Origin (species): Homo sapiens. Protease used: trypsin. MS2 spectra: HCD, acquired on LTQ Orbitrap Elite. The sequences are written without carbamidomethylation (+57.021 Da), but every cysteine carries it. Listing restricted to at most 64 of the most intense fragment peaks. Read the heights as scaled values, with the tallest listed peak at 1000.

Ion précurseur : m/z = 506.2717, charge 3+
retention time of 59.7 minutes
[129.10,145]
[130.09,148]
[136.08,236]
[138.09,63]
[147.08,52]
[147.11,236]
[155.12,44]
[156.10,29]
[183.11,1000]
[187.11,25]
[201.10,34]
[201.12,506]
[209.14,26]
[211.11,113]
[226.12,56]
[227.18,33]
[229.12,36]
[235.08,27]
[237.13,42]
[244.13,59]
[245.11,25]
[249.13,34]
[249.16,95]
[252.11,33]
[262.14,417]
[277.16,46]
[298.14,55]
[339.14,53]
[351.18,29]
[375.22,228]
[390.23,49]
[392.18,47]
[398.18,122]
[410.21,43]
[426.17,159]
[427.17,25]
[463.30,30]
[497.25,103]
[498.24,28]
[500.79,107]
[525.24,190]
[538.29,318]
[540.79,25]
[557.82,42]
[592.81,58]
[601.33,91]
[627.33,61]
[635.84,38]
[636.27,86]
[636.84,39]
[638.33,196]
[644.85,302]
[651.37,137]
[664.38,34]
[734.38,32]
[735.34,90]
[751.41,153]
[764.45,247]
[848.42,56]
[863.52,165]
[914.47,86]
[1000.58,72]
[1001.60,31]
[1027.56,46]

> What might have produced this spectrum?
1. EVSSNHVLIYLDK: near certain, 99%

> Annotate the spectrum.
147.11 (y1), 262.14 (y2), 375.22 (y3), 538.29 (y4), 651.37 (y5), 764.45 (y6), 863.52 (y7), 1000.58 (y8), 500.79 (y8²⁺), 557.82 (y9²⁺), 601.33 (y10²⁺), 644.85 (y11²⁺), 229.12 (b2), 129.10 (y1-H2O), 130.09 (y1-NH3), 244.13 (y2-H2O), 245.11 (y2-NH3), 592.81 (y10-NH3²⁺), 635.84 (y11-H2O²⁺), 211.11 (b2-H2O), 298.14 (b3-H2O), 636.27 (b6-H2O), 735.34 (b7-H2O), 848.42 (b8-H2O), 201.12 (a2), 209.14 (HV-CO internal), 227.18 (LI internal), 237.13 (HV internal), 249.16 (IY-CO internal), 252.11 (NH internal), 277.16 (IY internal), 339.14 (SNH internal), 351.18 (NHV internal), 392.18 (YLD internal), 426.17 (SSNH internal), 463.30 (HVLI internal), 136.08 (immonium Y)

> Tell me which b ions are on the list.
b2.

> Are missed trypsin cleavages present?
It has none.